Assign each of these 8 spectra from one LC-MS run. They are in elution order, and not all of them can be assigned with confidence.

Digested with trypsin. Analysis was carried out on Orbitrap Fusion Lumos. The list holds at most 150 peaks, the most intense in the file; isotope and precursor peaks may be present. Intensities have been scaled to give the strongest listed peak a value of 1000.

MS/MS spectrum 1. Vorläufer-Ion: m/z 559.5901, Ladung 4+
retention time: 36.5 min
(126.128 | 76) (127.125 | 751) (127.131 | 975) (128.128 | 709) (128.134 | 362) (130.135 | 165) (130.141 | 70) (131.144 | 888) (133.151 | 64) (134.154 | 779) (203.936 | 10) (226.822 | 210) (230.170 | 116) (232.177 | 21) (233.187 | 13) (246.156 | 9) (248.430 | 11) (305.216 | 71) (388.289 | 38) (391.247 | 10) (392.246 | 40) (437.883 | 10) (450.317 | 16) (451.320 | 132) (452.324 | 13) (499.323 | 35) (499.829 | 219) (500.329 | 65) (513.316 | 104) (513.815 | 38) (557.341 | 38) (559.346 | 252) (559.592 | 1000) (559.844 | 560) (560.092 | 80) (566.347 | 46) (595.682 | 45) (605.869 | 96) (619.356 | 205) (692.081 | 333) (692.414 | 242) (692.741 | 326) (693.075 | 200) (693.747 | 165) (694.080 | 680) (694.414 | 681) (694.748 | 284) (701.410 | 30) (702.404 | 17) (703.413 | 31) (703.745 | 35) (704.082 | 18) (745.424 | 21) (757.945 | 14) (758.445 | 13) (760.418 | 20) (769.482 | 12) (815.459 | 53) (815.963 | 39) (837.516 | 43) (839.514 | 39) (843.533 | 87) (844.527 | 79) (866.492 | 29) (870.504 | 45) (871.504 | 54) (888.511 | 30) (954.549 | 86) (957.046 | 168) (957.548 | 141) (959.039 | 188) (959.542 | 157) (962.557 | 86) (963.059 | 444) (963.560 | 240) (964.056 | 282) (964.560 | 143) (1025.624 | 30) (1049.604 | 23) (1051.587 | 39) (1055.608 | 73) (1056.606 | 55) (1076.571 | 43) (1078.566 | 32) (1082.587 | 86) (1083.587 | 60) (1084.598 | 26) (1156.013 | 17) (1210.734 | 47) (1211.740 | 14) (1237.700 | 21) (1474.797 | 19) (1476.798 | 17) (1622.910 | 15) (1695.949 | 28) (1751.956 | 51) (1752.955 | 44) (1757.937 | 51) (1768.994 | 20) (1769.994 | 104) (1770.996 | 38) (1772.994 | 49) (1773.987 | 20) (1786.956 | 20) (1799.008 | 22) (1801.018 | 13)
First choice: [+304.2071]-SGSGK[+304.2071]PN[+0.9840]K[+304.2071]DK[+304.2071] (99%)
Monoisotopic mass: 2234.3377 Da
What each peak is:
126.128 reporter
127.125 reporter
127.131 reporter
128.128 reporter
128.134 reporter
130.135 reporter
130.141 reporter
131.144 reporter
133.151 reporter
134.154 reporter
305.216 cleaved tag
392.246 b1
451.320 y1
452.324 y1 iso1
499.829 y3++
500.329 y3++ iso1
513.316 b5++
513.815 b5++ iso1
557.341 y4++
559.592 prec++++
559.844 prec++++ iso1
560.092 prec++++ iso2
566.347 y2
595.682 b9+++
605.869 y5++
619.356 b7++
760.418 int(PN[+0.9840]K[+304.2071]D)
1025.624 b5
1210.734 y5
1211.740 y5 iso1
1237.700 b7

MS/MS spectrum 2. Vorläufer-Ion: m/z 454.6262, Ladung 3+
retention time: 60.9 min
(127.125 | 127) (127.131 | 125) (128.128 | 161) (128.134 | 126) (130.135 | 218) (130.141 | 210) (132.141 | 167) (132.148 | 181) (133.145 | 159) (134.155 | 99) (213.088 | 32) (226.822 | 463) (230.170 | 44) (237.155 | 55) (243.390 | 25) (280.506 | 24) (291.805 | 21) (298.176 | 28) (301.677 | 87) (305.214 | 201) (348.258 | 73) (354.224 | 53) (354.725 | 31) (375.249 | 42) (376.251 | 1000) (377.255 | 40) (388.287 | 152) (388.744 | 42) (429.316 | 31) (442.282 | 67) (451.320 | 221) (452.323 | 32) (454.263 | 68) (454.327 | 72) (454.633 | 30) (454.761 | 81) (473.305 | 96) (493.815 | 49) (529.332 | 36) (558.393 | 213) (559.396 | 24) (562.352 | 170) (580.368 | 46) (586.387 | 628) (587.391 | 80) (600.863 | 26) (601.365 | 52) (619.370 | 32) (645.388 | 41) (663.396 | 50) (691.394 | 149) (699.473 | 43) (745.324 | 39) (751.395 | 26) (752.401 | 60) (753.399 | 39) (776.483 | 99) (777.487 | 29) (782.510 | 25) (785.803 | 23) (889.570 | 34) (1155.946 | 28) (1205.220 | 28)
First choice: [+304.2071]-APLIT[-18.0106]EK[+304.2071] (85%); [+304.2071]-APLITE[-18.0106]K[+304.2071] (5%)
The doubt is over which residue is modified.
Monoisotopic mass: 1360.8575 Da
What each peak is, assuming the first:
127.125 reporter
127.131 reporter
128.128 reporter
128.134 reporter
130.135 reporter
130.141 reporter
132.141 reporter
132.148 reporter
133.145 reporter
134.155 reporter
213.088 int(T[-18.0106]E)
305.214 cleaved tag
348.258 a1
376.251 b1
377.255 b1 iso1
388.744 y4++
451.320 y1
452.323 y1 iso1
473.305 b2
493.815 y6++
558.393 a3
559.396 a3 iso1
562.352 y2-H2O
580.368 y2
586.387 b3
587.391 b3 iso1
645.388 y3-H2O
663.396 y3
699.473 b4
776.483 y4
777.487 y4 iso1
782.510 b5
889.570 y5

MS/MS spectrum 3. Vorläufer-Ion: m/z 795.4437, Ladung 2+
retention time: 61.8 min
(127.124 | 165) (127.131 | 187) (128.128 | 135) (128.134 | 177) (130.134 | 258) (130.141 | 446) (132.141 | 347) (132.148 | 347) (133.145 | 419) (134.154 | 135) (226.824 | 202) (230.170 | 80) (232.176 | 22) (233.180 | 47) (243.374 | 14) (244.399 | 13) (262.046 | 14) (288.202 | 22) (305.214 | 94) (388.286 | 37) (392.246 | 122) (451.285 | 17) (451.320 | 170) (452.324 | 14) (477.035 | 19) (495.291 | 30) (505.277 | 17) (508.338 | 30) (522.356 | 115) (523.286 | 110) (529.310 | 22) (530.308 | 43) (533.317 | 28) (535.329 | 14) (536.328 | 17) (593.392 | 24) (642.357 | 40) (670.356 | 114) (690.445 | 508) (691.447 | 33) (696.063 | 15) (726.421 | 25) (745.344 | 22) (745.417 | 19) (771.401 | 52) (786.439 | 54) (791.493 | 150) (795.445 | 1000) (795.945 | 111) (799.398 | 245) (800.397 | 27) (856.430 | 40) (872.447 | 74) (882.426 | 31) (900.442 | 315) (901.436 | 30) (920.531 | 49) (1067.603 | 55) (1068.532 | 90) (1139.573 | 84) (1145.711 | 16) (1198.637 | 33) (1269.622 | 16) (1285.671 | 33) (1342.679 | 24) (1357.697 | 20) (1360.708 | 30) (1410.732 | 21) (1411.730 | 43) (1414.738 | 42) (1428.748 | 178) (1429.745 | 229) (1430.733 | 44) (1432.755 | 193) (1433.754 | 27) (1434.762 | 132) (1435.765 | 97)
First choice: [+304.2071]-SMFETPAAK[+304.2071] (99%)
Monoisotopic mass: 1588.8780 Da | Cleavage: one end was not made by the enzyme
What each peak is:
127.124 reporter
127.131 reporter
128.128 reporter
128.134 reporter
130.134 reporter
130.141 reporter
132.141 reporter
132.148 reporter
133.145 reporter
134.154 reporter
305.214 cleaved tag
392.246 b1
451.320 y1
452.324 y1 iso1
495.291 a2
505.277 b2-H2O
522.356 y2
523.286 b2
593.392 y3
642.357 a3
670.356 b3
690.445 y4
691.447 y4 iso1
771.401 a4
786.439 prec-H2O++
791.493 y5
795.445 prec++
795.945 prec++ iso1
799.398 b4
800.397 b4 iso1
872.447 a5
882.426 b5-H2O
900.442 b5
920.531 y6
1067.603 y7
1068.532 b7
1139.573 b8
1198.637 y8

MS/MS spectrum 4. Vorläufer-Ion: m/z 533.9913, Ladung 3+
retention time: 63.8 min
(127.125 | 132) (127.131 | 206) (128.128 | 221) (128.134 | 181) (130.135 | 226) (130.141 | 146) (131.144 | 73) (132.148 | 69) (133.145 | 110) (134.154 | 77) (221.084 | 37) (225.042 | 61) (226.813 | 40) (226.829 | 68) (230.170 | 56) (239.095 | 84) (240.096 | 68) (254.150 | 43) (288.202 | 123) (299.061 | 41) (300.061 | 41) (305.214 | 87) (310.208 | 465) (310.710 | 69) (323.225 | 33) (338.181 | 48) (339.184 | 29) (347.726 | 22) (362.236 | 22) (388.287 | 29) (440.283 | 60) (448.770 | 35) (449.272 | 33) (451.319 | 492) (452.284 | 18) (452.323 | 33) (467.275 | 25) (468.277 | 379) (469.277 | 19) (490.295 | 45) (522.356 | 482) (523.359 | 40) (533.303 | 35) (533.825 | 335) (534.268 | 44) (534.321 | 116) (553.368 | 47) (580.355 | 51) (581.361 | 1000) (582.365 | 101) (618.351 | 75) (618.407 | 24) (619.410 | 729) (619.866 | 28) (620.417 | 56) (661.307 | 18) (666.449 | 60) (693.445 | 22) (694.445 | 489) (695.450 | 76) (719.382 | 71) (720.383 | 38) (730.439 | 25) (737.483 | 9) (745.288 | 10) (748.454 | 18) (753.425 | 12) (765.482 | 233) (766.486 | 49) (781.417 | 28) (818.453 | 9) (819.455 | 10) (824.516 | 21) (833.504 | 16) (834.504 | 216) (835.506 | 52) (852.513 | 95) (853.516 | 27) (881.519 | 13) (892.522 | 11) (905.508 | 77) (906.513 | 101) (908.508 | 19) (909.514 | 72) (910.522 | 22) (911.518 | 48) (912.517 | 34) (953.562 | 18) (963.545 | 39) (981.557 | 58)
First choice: [+304.2071]-YLIASEPAK[+304.2071] (99%)
Monoisotopic mass: 1598.9529 Da | Cleavage: one end was not made by the enzyme
What each peak is:
127.125 reporter
127.131 reporter
128.128 reporter
128.134 reporter
130.135 reporter
130.141 reporter
131.144 reporter
132.148 reporter
133.145 reporter
134.154 reporter
305.214 cleaved tag
310.208 y3++
310.710 y3++ iso1
440.283 a1
451.319 y1
452.323 y1 iso1
468.277 b1
469.277 b1 iso1
522.356 y2
523.359 y2 iso1
553.368 a2
581.361 b2
582.365 b2 iso1
619.410 y3
620.417 y3 iso1
666.449 a3
694.445 b3
695.450 b3 iso1
730.439 y4-H2O
737.483 a4
748.454 y4
765.482 b4
766.486 b4 iso1
818.453 y5-NH3
824.516 a5
834.504 b5-H2O
835.506 b5-H2O iso1
852.513 b5
853.516 b5 iso1
906.513 y6
953.562 a6
963.545 b6-H2O
981.557 b6

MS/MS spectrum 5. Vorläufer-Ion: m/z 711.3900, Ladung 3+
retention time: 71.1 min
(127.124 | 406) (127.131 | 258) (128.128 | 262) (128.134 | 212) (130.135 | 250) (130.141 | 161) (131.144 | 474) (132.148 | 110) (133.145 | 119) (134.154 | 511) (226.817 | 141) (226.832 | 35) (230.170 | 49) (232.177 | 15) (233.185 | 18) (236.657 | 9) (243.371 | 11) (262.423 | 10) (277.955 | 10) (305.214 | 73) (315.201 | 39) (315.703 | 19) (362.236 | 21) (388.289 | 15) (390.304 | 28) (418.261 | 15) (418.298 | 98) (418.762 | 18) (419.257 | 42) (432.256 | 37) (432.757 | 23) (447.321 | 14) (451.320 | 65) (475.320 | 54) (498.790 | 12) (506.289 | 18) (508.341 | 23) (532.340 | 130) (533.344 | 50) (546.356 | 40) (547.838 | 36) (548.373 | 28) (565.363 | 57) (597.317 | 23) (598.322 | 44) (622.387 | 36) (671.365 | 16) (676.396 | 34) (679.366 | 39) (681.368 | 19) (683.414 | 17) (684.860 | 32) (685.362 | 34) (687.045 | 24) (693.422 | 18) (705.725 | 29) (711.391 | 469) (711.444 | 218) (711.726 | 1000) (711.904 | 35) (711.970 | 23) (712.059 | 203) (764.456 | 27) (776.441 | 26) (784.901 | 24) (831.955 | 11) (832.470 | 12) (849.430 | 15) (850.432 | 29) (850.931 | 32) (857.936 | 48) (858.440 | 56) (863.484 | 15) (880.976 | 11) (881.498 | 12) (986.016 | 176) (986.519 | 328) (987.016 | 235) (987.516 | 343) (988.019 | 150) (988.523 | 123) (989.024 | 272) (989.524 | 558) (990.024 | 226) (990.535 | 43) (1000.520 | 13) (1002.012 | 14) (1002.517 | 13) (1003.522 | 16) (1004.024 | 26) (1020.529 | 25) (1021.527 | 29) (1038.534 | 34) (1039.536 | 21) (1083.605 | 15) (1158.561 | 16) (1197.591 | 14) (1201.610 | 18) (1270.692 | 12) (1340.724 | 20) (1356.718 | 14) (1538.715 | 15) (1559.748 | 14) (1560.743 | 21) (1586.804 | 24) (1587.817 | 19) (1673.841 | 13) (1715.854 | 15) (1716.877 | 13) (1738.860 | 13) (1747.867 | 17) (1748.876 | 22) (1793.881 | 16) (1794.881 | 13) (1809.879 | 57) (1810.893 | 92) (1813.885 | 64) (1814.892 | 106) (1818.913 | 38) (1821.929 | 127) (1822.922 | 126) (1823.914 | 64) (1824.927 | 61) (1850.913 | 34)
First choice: none found

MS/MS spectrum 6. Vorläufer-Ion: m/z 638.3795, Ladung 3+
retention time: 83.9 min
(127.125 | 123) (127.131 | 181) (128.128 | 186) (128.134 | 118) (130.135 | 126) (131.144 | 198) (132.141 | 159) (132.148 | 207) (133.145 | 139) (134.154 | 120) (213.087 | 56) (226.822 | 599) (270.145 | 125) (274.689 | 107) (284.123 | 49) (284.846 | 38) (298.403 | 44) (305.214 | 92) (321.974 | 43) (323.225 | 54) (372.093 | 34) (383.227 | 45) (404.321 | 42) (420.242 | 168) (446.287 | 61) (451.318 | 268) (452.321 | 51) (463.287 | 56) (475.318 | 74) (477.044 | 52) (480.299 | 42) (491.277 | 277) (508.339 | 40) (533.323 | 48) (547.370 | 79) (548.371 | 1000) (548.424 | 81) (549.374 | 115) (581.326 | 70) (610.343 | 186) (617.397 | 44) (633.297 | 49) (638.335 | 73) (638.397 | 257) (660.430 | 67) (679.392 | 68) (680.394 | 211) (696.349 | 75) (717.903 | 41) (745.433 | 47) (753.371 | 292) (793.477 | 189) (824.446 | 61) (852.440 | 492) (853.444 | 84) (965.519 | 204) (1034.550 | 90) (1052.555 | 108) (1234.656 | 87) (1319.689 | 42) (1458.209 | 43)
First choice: [+304.2071]-FEN[+0.9840]GVLSVTIPK[+304.2071] (99%)
Monoisotopic mass: 1912.1167 Da
What each peak is:
127.125 reporter
127.131 reporter
128.128 reporter
128.134 reporter
130.135 reporter
131.144 reporter
132.141 reporter
132.148 reporter
133.145 reporter
134.154 reporter
274.689 y2++
305.214 cleaved tag
451.318 y1
452.321 y1 iso1
548.371 y2
549.374 y2 iso1
581.326 b2
696.349 b3
753.371 b4
824.446 a5
852.440 b5
853.444 b5 iso1
965.519 b6
1034.550 b7-H2O
1052.555 b7
1234.656 b9-H2O

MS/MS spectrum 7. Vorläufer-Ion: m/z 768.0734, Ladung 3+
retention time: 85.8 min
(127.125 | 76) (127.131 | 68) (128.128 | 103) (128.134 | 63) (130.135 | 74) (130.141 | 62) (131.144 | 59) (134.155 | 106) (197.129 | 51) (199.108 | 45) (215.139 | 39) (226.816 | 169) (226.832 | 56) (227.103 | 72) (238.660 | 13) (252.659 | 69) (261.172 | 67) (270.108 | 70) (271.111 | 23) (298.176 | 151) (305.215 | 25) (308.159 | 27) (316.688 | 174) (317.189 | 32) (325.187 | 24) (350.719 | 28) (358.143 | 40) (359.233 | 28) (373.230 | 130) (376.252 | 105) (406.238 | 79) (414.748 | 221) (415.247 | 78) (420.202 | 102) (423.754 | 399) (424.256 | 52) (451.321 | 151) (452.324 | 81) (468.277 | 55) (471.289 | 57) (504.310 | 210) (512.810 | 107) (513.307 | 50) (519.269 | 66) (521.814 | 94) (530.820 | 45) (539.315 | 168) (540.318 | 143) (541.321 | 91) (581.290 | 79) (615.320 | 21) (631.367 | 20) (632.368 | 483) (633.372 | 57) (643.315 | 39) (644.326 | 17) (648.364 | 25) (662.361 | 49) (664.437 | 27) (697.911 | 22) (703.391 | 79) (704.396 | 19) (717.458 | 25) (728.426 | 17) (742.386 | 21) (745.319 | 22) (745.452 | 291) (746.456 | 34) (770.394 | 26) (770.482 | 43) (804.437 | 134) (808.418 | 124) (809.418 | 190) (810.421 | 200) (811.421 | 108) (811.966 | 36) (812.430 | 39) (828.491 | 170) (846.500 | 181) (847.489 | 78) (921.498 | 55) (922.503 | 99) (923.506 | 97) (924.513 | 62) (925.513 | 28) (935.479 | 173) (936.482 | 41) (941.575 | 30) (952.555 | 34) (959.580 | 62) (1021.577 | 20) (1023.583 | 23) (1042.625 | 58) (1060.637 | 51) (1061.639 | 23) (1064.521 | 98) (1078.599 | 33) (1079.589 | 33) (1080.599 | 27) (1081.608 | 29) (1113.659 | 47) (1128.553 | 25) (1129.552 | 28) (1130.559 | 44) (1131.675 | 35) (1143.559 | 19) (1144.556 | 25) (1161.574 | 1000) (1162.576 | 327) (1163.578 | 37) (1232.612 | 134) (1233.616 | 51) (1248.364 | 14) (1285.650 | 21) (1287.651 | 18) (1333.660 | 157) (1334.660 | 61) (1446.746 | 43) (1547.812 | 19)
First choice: unknown

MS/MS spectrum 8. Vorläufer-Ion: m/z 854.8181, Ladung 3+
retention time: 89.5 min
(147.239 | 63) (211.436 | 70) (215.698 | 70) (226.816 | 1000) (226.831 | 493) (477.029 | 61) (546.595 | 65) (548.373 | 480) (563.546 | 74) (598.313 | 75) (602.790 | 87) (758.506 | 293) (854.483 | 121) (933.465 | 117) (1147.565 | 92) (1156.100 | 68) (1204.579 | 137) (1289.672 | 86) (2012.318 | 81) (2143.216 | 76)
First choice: [+304.2071]-LNNDN[+0.9840]GVDGILVQFPLPK[+304.2071] (65%); [+304.2071]-LN[+0.9840]NDNGVDGILVQFPLPK[+304.2071] (10%); [+304.2071]-LNN[+0.9840]DNGVDGILVQFPLPK[+304.2071] (10%)
The doubt is over which residue is modified.
What each peak is, assuming the first:
548.373 y2
758.506 y4
933.465 b6
1147.565 b8
1204.579 b9